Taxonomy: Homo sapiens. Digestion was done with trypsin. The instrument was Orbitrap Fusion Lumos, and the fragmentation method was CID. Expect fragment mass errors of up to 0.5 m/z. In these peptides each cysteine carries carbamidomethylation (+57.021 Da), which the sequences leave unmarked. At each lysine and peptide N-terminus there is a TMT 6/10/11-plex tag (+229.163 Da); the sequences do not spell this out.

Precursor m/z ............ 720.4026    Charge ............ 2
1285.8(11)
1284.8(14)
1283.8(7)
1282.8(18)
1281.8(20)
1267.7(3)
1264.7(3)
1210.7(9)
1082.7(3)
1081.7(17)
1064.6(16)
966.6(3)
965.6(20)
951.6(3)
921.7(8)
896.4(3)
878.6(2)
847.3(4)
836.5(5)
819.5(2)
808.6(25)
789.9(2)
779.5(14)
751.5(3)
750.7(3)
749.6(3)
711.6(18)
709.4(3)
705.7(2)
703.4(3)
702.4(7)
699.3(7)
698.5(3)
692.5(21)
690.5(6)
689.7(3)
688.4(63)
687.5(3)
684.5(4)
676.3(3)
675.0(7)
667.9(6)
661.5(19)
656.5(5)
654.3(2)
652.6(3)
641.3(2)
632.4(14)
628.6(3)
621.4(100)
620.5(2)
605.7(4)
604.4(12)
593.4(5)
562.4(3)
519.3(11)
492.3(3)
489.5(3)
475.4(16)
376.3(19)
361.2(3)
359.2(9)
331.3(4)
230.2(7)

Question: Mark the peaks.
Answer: 376.3 = y1 +K; 475.4 = y2 +V; 661.5 = y4 +GE; 808.6 = y5 +F; 921.7 = y6 +I; 1081.7 = y7 +C; 359.2 = b1 +E; 519.3 = b2 +C; 632.4 = b3 +I; 779.5 = b4 +F; 836.5 = b5 +G; 965.6 = b6 +E; 1064.6 = b7 +V; 604.4 = y3 or a3; 711.6 = p-H2O^2; 966.6 = b6 isotope; 1082.7 = y7 isotope

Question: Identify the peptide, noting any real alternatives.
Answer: ECIFGEVK, probability 99%

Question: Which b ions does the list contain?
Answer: b1, b2, b3, b4, b5, b6 and b7.

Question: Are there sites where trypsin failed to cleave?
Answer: Missed cleavages: none.